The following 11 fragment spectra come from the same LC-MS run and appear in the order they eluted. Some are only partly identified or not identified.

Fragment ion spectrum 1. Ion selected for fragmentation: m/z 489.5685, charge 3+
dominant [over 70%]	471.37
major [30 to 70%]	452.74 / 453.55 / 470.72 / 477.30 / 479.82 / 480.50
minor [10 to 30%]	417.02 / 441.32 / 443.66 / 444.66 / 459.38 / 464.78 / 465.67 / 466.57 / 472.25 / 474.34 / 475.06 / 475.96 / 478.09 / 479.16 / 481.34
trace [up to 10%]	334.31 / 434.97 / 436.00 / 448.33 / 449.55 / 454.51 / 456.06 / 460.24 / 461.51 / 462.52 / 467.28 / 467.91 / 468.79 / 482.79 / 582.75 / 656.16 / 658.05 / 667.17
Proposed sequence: unassigned

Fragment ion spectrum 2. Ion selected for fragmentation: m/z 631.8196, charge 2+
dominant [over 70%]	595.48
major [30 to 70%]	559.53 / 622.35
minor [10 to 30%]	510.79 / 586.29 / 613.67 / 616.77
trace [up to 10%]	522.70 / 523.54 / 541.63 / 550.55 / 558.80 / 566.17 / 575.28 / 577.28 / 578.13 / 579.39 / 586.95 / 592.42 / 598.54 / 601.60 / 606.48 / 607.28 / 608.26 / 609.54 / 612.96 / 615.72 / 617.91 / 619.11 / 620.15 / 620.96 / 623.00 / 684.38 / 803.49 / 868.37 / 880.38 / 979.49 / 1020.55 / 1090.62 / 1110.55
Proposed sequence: LEGC[Carbamidomethyl]SHPVVMK[Label:13C(6)] - strong
Mods: carbamidomethylation on C4 and a heavy SILAC label on K11; Elemental formula: C47[13C]6H89N15O16S2; Error: -0.6 ppm; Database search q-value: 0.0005
Labelled peaks: 510.79 [y9++], 575.28 [y10++], 579.39 [y5], 622.35 [parent-H2O++], 684.38 [b6], 803.49 [y7], 880.38 [b8], 979.49 [b9], 1020.55 [y9], 1110.55 [b10]

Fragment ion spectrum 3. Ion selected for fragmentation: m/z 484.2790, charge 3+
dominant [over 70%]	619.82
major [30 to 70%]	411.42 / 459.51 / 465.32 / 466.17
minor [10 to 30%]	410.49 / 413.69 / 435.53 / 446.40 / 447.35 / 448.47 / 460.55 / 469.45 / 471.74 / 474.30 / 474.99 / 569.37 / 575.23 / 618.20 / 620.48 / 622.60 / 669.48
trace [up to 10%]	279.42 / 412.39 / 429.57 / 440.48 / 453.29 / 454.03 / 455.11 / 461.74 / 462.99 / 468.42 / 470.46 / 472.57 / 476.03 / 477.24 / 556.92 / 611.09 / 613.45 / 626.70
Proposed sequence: IVTHAQLLEQHR[Label:13C(6)] - very strong
Mods: a heavy SILAC label on R12; Elemental formula: C57[13C]6H105N21O18; Error: +0.3 ppm; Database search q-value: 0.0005
Labelled peaks: 446.40 [y3], 465.32 [y7++], 569.37 [y9++], 575.23 [y4], 619.82 [y10++], 669.48 [y11++]

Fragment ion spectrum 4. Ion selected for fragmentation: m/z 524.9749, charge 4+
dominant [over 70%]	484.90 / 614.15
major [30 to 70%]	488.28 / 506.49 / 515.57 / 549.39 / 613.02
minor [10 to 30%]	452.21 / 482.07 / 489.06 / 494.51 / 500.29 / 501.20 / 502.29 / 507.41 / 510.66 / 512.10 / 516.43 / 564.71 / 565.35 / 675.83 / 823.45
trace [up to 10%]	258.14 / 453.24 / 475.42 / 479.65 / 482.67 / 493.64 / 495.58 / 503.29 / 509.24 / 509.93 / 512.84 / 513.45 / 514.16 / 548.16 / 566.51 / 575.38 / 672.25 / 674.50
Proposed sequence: AWGHPC[Carbamidomethyl]EMC[Carbamidomethyl]PAQPHPC[Carbamidomethyl]R[Label:13C(6)] - very strong
Mods: carbamidomethylation on C6, carbamidomethylation on C9, carbamidomethylation on C16 and a heavy SILAC label on R17; Elemental formula: C81[13C]6H127N29O24S4; Error: +0.6 ppm; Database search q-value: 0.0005
Labelled peaks: 258.14 [b2], 452.21 [b4], 484.90 [y8++], 549.39 [b5 or y13+++], 564.71 [y9++], 575.38 [y4], 614.15 [y15+++ or b10++], 672.25 [y5], 823.45 [y13++]

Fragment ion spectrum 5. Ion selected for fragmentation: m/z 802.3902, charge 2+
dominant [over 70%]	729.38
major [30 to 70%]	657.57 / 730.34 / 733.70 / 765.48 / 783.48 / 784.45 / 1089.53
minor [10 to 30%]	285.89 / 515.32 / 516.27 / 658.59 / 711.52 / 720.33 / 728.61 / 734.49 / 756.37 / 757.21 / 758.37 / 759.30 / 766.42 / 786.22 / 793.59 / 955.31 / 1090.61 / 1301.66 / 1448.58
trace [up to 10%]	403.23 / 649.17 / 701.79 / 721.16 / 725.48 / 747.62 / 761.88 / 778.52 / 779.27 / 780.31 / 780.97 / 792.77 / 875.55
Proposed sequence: R[Label:13C(6)]TGC[Carbamidomethyl]TFPEK[Label:13C(6)]PDFH - very strong
Mods: a heavy SILAC label on R1, carbamidomethylation on C4 and a heavy SILAC label on K9; Elemental formula: C58[13C]12H102N20O21S; Error: +0.4 ppm; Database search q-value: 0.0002
Labelled peaks: 515.32 [y4], 729.38 [b6], 730.34 [b6 13C], 778.52 [y6], 793.59 [parent-H2O++], 875.55 [y7], 1089.53 [b9], 1090.61 [b9 13C], 1301.66 [b11], 1448.58 [b12]

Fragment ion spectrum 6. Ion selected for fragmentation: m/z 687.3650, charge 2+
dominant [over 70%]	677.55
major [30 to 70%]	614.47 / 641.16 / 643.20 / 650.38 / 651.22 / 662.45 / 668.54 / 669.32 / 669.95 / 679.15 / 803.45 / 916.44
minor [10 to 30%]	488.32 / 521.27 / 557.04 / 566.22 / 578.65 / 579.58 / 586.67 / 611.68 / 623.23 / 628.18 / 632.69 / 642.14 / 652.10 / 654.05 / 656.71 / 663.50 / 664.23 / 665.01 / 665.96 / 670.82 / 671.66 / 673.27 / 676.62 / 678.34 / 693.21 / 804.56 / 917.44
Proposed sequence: AGDTILNSNHIGR[Label:13C(6)] - very strong
Mods: a heavy SILAC label on R13; Elemental formula: C50[13C]6H94N20O20; Error: -0.0 ppm; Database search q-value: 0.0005
Labelled peaks: 488.32 [y4], 803.45 [y7], 804.56 [y7 13C], 916.44 [y8], 917.44 [y8 13C]

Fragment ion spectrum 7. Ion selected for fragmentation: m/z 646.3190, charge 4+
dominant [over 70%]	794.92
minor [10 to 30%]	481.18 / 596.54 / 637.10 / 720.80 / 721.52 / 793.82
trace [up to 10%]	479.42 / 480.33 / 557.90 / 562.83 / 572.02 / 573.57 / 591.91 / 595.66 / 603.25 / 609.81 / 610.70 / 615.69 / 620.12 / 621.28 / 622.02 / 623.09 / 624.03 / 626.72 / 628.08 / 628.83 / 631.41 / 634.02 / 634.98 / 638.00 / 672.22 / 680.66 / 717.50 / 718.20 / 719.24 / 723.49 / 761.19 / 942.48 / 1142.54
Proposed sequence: TVTIENHPHLPPPPMC[Carbamidomethyl]SVHPC[Carbamidomethyl]R[Label:13C(6)] - strong
Mods: carbamidomethylation on C16, carbamidomethylation on C21 and a heavy SILAC label on R22; Elemental formula: C105[13C]6H174N34O31S3; Error: +0.8 ppm; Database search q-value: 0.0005
Labelled peaks: 481.18 [y12+++], 624.03 [y10++], 637.10 [b17+++], 672.22 [y11++], 720.80 [y12++], 723.49 [y18+++], 761.19 [y6 or y19+++], 794.92 [y20+++], 1142.54 [b10]

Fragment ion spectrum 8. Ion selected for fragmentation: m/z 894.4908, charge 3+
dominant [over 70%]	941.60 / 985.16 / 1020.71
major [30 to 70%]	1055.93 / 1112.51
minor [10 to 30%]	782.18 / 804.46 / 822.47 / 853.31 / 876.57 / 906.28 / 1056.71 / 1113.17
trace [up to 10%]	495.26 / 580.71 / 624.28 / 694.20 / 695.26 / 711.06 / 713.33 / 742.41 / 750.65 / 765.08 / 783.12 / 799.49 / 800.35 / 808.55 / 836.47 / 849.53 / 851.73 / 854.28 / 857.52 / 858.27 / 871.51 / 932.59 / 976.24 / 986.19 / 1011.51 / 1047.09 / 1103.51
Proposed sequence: GAESILAASAPPQHQER[Label:13C(6)]PGAVAIGSVR[Label:13C(6)] - strong
Mods: a heavy SILAC label on R17 and a heavy SILAC label on R27; Elemental formula: C102[13C]12H189N37O37; Error: +2.2 ppm; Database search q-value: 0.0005
Labelled peaks: 624.28 [b7-H2O], 713.33 [b8], 800.35 [b9], 853.31 [b10-H2O], 854.28 [b10-H2O 13C], 857.52 [y16++], 871.51 [b10], 906.28 [y17++], 932.59 [y10], 941.60 [y18++], 985.16 [y19++], 1011.51 [y20-H2O++], 1020.71 [y20++], 1055.93 [y21++], 1112.51 [y22++]

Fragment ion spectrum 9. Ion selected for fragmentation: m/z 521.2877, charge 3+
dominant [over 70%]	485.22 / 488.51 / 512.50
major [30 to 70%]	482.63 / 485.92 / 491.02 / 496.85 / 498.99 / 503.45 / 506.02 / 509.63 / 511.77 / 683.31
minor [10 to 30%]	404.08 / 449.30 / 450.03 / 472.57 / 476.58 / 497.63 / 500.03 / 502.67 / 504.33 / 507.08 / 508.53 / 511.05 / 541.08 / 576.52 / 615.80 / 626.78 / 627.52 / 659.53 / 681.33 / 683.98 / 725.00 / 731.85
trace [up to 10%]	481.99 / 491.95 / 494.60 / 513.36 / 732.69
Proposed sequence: unknown

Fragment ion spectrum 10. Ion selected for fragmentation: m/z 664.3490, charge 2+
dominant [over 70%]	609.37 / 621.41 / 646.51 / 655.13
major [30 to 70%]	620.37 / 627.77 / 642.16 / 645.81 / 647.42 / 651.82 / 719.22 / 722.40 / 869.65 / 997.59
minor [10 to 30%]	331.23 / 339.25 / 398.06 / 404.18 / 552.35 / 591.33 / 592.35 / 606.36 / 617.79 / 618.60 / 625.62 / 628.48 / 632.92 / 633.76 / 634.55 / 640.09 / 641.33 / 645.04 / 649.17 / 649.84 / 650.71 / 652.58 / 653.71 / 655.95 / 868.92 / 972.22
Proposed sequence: C[Carbamidomethyl]GLQFLGNVASR[Label:13C(6)] - very strong
Mods: carbamidomethylation on C1 and a heavy SILAC label on R12; Elemental formula: C50[13C]6H92N18O17S; Error: +1.9 ppm; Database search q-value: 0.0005
Labelled peaks: 331.23 [b3], 339.25 [y3], 552.35 [y5], 591.33 [y6-H2O], 592.35 [y6-NH3], 606.36 [b5], 609.37 [y6], 655.13 [parent-H2O++], 719.22 [b6], 722.40 [y7], 869.65 [y8], 997.59 [y9]

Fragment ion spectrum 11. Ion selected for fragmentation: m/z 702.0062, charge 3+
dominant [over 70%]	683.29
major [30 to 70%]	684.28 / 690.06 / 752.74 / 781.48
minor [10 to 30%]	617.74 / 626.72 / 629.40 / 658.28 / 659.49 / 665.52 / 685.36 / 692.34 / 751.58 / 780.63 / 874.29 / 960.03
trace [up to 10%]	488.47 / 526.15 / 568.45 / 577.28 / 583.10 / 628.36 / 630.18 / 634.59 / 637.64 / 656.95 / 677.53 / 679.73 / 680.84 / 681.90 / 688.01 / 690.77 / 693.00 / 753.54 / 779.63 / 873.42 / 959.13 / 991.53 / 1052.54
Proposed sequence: GQGNWGPPGGEMTFSIPTHK[Label:13C(6)] - strong
Mods: a heavy SILAC label on K20; Elemental formula: C87[13C]6H136N26O28S; Error: +1.3 ppm; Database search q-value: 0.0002
Labelled peaks: 488.47 [y4], 526.15 [b5-NH3], 683.29 [y19+++], 752.74 [y14++ or b15++], 781.48 [y15++], 874.29 [y16++], 960.03 [y18++]

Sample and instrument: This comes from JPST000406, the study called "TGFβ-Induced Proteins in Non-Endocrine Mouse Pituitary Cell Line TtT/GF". This sample is of Mus musculus origin. Experimental condition: strain: TtT/GF; material: cultured cells; silac mix: vehicle (light) and TGFβ (heavy); fraction: fraction 16. The proteins were cleaved with trypsin. Instrument used: LTQ Orbitrap. MS2 resolution: low (0.5 m/z tolerance).